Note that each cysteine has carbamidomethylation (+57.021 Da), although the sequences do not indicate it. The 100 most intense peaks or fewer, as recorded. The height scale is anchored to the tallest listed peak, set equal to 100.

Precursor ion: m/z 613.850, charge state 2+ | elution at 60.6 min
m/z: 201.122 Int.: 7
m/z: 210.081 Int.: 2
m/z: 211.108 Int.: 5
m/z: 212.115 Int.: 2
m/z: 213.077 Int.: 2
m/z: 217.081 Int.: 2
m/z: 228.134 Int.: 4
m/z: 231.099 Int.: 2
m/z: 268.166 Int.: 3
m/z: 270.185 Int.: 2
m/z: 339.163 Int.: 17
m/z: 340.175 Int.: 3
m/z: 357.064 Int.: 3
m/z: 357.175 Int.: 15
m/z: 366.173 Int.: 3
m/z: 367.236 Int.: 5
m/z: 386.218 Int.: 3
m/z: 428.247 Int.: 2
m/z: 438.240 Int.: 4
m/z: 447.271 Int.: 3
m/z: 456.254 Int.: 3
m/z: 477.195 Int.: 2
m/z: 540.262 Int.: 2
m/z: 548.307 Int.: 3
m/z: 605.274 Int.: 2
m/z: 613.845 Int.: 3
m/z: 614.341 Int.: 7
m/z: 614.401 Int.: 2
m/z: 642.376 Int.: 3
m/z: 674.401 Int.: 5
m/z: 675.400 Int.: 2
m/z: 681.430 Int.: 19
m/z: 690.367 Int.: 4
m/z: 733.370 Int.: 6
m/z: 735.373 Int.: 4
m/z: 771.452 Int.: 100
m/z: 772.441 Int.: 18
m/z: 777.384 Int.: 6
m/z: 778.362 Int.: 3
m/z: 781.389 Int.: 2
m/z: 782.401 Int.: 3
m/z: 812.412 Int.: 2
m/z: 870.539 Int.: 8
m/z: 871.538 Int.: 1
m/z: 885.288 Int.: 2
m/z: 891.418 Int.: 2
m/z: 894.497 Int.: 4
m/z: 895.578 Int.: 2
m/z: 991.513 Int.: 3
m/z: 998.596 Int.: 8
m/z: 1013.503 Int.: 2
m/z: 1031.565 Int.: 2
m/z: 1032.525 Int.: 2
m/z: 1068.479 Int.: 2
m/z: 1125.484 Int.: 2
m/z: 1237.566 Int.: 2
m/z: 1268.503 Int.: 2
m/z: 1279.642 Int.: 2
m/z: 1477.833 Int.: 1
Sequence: EVQVPGLVVMR (prob. 90%)
Molecular formula: C54H95N15O15S
Calculated mass: 1225.6853 Da
Explained intensity: 55%
Backbone bonds with an ion: 4 of 10
Matched peaks: 674.401 [y6], 771.452 [y7], 870.539 [y8], 998.596 [y9], 357.175 [b3], 456.254 [b4], 211.108 [b2-H2O], 339.163 [b3-H2O], 438.240 [b4-H2O], 201.122 [a2], 228.134 [int(VQ)], 268.166 [int(PGL)], 270.185 [int(GLV)], 367.236 [int(VPGL)], 675.400 [y6 M+1], 871.538 [y8 M+1]

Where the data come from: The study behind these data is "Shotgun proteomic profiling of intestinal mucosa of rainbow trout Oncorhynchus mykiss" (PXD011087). Sample from Oncorhynchus mykiss. Sample conditions: material: posterior intestinal mucosa; treatment: Yersinia ruckeri biotype 2 (A7959-11) bath exposure; time: 3 days post exposure; extract: FASP tryptic digest. Enzymatic digestion was performed using trypsin. The data come from TripleTOF 5600.